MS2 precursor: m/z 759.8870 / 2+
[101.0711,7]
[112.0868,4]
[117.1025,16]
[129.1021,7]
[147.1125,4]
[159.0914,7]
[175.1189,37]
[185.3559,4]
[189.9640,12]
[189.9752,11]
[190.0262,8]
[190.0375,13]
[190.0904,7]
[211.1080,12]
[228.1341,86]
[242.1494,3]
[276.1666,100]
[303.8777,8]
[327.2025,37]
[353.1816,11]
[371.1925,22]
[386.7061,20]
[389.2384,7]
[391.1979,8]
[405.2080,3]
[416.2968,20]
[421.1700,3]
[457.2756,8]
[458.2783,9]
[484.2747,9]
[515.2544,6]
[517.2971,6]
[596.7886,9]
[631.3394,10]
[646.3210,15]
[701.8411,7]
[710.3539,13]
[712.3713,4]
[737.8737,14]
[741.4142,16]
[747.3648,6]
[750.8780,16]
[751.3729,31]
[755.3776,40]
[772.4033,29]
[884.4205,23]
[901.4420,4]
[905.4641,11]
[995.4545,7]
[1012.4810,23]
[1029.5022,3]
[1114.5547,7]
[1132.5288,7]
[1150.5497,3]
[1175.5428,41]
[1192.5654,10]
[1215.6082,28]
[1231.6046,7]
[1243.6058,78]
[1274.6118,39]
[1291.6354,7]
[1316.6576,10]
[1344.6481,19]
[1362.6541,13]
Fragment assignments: imm. Q 101.0711 | imm. R-NH3 112.0868 | y1+ 175.1189 | b2-NH3+ 211.1080 | b2+ 228.1341 | y2+ 276.1666 | b3+ 327.2025 | y6++ 386.7061 | internal-QVY 391.1979 | y3+ 405.2080 | internal-YQE 421.1700 | y8++ 515.2544 | y9++ 596.7886 | y10++ 646.3210 | y11-NH3++ 701.8411 | y11++ 710.3539 | b6+ 747.3648 | precursor-H2O++ 750.8780 | precursor-NH3++ 751.3729 | y6-NH3+ 755.3776 | y6+ 772.4033 | y7-NH3+ 884.4205 | y7+ 901.4420 | y8-NH3+ 1012.4810 | y8+ 1029.5022 | b9+ 1114.5547 | y9-NH3+ 1175.5428 | y9+ 1192.5654 | a10+ 1215.6082 | b10+ 1243.6058 | y10-NH3+ 1274.6118 | y10+ 1291.6354 | a11+ 1316.6576 | b11+ 1344.6481
Peptide call: VQVYQEPNRETR (almost certain)
Mods: none
Molecular formula: C64H103N21O22
Monoisotopic mass: 1517.7587 Da
Precursor error: +0.5 ppm
Bonds covered: 9 of 11
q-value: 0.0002
Protein match: Phosphoribosyl pyrophosphate synthase-associated protein 2 (PRPSAP2, O60256)
Residues: 49-60
Species: Homo sapiens
Measured neutral mass: 1517.759 Da
Order not fixed by the main ion series: P7-R9

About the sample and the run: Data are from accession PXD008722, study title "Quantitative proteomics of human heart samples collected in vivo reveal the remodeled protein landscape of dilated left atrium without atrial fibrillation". The sample was prepared from Homo sapiens. Sample details: material: right atrium biopsy; clinical group: mitral valve regurgitation; fraction: 6. Enzymatic digestion was performed using trypsin. How were the spectra acquired? On Q Exactive, using HCD.